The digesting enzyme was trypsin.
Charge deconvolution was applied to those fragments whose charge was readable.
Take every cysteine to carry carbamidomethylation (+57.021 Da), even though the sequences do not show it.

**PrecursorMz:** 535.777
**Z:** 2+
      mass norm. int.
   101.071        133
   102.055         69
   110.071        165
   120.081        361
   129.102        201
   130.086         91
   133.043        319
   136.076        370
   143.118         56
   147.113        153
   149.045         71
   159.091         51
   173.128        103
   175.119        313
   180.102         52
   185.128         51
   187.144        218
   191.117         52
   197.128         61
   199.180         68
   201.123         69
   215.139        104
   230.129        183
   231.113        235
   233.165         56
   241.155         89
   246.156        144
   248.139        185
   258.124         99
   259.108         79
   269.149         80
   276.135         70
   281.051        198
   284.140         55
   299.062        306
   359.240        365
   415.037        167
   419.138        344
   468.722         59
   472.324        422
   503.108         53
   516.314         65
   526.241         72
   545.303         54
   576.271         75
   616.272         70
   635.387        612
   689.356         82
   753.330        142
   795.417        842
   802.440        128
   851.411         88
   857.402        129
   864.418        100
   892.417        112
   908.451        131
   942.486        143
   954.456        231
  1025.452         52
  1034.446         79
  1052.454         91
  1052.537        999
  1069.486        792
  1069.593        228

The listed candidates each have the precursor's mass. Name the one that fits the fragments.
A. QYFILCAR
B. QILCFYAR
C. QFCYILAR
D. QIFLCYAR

C: QFCYILAR. b and y ions matched: 3 for A, 3 for B, 8 for C and 3 for D.

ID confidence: high
Peaks accounted for: {"a1": 101.07, "imm F": 120.08, "imm C(cam)": 133.04, "imm Y": 136.08, "y1": 175.12, "y2": 246.16, "a2": 248.14, "b2-18": 258.12, "b2-17": 259.11, "b2": 276.14, "y3": 359.24, "b3-17": 419.14, "y4": 472.32, "y5": 635.39, "y6": 795.42, "y7": 942.49}